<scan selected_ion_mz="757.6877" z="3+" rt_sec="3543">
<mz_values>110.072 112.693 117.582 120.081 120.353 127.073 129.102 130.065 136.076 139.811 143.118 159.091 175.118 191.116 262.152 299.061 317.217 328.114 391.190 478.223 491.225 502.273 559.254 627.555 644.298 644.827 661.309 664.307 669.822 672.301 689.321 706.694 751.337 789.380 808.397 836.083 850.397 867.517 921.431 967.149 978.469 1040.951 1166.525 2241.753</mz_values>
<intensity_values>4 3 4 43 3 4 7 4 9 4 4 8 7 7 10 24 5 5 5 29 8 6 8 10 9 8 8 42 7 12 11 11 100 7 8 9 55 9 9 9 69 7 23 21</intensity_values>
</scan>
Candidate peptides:
  YSNGPAVSAGSLGMGAVSWSESR picked at isotope +1 (confidence 0.90)
Chemical formula: C96H148N28O34S
Theoretical neutral mass: 2269.0433 Da
Explained intensity: 60%
Backbone bonds with an ion: 11 of 22
Organism: Homo sapiens
Neutral mass: 2270.041 Da (M+1 peak)
Assignments: 136.076 -> imm(Y); 159.091 -> imm(W); 175.118 -> y1; 262.152 -> y2; 391.190 -> y3; 478.223 -> y4; 664.307 -> y5; 672.301 -> b7-NH3; 689.321 -> b7; 751.337 -> y6; 850.397 -> y7; 921.431 -> y8; 978.469 -> y9; 1166.525 -> y11

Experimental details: Sampled organism(s): Homo sapiens. Proteolysis: trypsin. Precursors were fragmented using HCD.